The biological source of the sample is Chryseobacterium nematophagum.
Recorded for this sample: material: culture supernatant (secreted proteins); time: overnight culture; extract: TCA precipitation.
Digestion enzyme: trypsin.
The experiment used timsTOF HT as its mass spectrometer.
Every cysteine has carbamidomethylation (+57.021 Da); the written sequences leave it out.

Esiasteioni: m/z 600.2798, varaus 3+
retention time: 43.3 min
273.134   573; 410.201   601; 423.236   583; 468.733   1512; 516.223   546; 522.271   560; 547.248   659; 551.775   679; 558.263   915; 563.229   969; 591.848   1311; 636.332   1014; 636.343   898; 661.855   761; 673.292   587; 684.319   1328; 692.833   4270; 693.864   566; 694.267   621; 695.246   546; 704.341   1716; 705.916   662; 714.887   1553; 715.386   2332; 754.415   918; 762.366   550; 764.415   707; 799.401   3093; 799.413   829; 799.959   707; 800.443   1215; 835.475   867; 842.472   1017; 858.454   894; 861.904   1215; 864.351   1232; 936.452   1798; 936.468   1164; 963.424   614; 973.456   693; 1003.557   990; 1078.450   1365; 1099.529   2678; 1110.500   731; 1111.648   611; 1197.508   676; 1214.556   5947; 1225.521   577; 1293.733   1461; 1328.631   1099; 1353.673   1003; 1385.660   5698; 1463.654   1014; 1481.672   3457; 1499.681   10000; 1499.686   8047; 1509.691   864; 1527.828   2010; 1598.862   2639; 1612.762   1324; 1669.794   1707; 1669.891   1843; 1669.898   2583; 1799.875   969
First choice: EGLDGLDYHYDVFQK
P(correct): 0.99
Formula: C82H115N19O27
Monoisotopic mass: 1797.8210 Da
Matched intensity: 38%
Peak labels: 468.733 [y7^2], 636.332 [y5], 684.319 [y11-NH3^2], 692.833 [y11^2], 799.401 [y6], 936.452 [y7], 1099.529 [y8], 1197.508 [y9-NH3], 1214.556 [y9], 1481.672 [y12-H2O], 1499.681 [y12], 1612.762 [y13], 1669.794 [y14]